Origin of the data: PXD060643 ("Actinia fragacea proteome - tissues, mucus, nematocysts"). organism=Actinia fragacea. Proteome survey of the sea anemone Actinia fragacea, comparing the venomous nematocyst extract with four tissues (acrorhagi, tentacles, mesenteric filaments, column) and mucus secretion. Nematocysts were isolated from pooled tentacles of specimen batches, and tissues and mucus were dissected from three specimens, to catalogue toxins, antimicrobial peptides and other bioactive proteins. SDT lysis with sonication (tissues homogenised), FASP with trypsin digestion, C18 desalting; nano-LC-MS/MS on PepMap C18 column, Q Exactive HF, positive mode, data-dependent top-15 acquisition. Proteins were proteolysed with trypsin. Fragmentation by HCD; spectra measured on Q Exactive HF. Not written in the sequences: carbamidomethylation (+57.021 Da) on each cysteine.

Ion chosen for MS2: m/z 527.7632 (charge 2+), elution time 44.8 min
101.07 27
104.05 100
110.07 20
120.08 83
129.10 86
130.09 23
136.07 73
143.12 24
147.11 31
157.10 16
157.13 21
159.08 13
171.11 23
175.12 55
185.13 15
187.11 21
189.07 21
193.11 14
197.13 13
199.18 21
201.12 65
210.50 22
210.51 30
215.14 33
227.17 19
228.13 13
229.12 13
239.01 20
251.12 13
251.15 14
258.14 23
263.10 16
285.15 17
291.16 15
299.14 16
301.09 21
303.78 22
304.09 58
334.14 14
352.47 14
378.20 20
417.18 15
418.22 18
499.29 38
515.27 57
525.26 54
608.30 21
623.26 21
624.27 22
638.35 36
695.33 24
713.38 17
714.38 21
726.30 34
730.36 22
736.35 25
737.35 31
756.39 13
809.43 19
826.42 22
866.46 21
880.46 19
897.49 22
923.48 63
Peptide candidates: {"MGDLLFSSGK": "very strong"}
Mods: none
Calculated monoisotopic mass: 1053.5165 Da
Explained intensity: 36%
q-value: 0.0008
From protein: Eukaryotic translation initiation factor 3 subunit I (LOC116295922, A0A6P8I4L7)
Measured neutral mass: 1053.512 Da
Residues the ladder does not order: S8-G9
Ion assignments:
- 104.05: imm M
- 129.10: y1-H2O
- 120.08: imm F
- 923.48: y9
- 304.09: b3
- 525.26: y5
- 638.35: y6
- 147.11: y1
- 130.09: y1-NH3
- 189.07: b2
- 187.11: y2-NH3
- 866.46: y8
- 378.20: y4
- 291.16: y3
- 417.18: b4